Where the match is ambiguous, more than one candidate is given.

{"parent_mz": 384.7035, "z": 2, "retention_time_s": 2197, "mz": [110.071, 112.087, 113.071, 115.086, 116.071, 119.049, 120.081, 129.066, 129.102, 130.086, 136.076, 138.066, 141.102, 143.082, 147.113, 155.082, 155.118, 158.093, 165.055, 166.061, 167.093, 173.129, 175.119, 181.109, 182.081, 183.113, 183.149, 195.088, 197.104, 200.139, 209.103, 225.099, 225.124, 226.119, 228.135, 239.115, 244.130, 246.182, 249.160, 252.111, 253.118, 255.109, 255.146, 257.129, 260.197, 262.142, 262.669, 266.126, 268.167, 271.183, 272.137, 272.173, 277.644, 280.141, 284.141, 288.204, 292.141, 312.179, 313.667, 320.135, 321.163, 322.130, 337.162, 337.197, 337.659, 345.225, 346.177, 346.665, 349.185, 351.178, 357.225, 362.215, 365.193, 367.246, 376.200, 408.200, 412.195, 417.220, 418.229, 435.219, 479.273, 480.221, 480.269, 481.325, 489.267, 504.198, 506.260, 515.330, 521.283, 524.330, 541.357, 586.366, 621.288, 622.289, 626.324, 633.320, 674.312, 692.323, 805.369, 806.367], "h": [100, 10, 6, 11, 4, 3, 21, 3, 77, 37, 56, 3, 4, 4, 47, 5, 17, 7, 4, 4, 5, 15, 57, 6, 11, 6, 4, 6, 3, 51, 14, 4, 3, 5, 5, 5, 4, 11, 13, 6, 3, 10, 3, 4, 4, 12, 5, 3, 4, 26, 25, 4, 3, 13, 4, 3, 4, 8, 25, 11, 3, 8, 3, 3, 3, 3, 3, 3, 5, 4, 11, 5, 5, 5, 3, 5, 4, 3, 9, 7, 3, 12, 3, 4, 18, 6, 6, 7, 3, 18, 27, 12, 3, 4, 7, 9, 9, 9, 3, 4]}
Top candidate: AAHAGVDK (99%)
Mods: none
Theoretical neutral mass: 767.3926 Da
Precursor mass error: -0.2 ppm
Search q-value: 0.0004
Observed mass: 767.392 Da
Specificity: one end was not made by the enzyme
Residues the ladder does not order: none
Marked peaks: y1+ +K at 147.113; y2+ +D at 262.142; y4+ +GV at 418.229; y5+ +A at 489.267; y6+ +H at 626.324; y6++ at 313.667; y7++ +A at 349.185; b2+ +AA at 143.082; b3+ +H at 280.141; b4+ +A at 351.178; b5+ +G at 408.200; b7+ +VD at 622.289; y1-H2O+ at 129.102; y1-NH3+ at 130.086; y2-H2O+ at 244.130; a2+ at 115.086; int. AGV at 228.135; int. HAG at 266.126; int. AHAG at 337.162; int. HAGV at 365.193; Imm-H at 110.071

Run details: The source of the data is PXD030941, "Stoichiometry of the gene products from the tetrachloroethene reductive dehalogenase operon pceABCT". Sampled organism(s): Dehalobacter restrictus. Protein cleavage by trypsin. How were the spectra acquired? On Orbitrap Exploris 480, using HCD.